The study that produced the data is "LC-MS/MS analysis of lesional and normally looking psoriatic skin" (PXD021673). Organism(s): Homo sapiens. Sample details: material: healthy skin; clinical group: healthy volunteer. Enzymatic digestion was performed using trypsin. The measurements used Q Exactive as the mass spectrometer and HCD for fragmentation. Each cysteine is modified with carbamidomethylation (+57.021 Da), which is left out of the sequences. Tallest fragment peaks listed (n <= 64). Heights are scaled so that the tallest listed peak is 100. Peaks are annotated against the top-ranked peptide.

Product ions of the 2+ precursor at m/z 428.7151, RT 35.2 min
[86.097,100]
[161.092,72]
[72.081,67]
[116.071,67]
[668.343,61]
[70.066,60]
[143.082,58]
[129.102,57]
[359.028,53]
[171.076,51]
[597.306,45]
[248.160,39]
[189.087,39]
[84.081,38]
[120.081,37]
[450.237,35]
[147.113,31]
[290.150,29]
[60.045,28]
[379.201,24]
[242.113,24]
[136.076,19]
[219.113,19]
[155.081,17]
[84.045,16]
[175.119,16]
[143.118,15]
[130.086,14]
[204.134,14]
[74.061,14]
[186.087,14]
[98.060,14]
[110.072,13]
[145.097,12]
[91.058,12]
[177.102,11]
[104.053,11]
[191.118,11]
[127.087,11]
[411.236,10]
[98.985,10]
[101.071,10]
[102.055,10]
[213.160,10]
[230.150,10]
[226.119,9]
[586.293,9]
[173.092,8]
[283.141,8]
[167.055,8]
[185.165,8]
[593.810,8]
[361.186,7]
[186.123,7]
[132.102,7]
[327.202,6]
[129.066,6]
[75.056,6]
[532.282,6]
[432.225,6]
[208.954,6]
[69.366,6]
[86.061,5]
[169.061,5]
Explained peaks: {"a1": 60.05, "T immonium": 74.06, "K-NH3 immonium": 84.08, "M immonium": 104.05, "F immonium": 120.08, "y1-H2O": 129.10, "y1-NH3": 130.09, "y1": 147.11, "a2": 161.09, "b2-H2O": 171.08, "b2": 189.09, "y2-H2O": 230.15, "b3-H2O": 242.11, "y2": 248.16, "y5-H2O^2": 290.15, "y3-H2O": 361.19, "y3": 379.20, "y4-H2O": 432.23, "y4": 450.24, "y5": 597.31, "y6": 668.34}
What it could be:
1) STAFAMTK [almost certain, 99%]
Modifications: none | Cleavages seen: 6 of 7 | Neutral mass: 855.416 Da | Cleavage: one end was not made by the enzyme | Order taken from the database: S1-T2